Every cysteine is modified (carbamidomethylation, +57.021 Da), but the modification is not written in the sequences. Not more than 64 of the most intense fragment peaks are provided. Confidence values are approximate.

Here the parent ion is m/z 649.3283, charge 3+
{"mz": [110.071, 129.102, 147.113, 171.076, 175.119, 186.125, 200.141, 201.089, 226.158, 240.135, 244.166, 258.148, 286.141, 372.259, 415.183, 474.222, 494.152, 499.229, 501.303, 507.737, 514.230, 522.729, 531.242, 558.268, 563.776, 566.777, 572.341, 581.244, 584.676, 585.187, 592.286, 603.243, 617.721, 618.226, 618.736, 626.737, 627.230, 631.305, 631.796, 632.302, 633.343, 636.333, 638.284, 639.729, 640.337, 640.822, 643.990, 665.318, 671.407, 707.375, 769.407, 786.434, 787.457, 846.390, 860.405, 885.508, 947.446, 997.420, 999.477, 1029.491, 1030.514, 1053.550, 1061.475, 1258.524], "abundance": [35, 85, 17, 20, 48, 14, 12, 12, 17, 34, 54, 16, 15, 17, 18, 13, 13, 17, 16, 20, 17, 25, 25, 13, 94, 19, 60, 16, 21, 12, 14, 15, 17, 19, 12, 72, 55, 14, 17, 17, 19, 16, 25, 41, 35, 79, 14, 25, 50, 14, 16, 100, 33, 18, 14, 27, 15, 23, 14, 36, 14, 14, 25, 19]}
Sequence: KESKDEETNVDVAEKPK, secure
Theoretical neutral mass: 1944.9640 Da
Share of listed intensity explained: 40%
Protein match: Monocarboxylate transporter 1 (SLC16A1, Q3MHW6)
Peak assignments:
- 147.113: y1
- 244.166: y2
- 372.259: y3
- 501.303: y4
- 572.341: y5
- 671.407: y6
- 786.434: y7
- 885.508: y8
- 258.148: b2
- 846.390: b7
- 947.446: b8
- 474.222: b8²⁺
- 1061.475: b9
- 531.242: b9²⁺
- 638.284: b11²⁺
- 129.102: y1-H2O
- 769.407: y7-NH3
- 240.135: b2-H2O
- 286.141: b5-NH3²⁺
- 415.183: b7-NH3²⁺
- 522.729: b9-NH3²⁺
- 1258.524: b11-NH3

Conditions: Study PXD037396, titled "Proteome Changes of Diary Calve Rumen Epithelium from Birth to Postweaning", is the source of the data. organism=Bos taurus. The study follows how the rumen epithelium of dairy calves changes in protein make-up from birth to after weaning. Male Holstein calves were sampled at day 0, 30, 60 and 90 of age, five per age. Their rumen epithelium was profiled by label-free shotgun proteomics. Recorded for this sample: strain: Holstein; material: rumen epithelium. The sample was digested using trypsin. For these measurements the instrument was Q Exactive HF and fragmentation was done by HCD.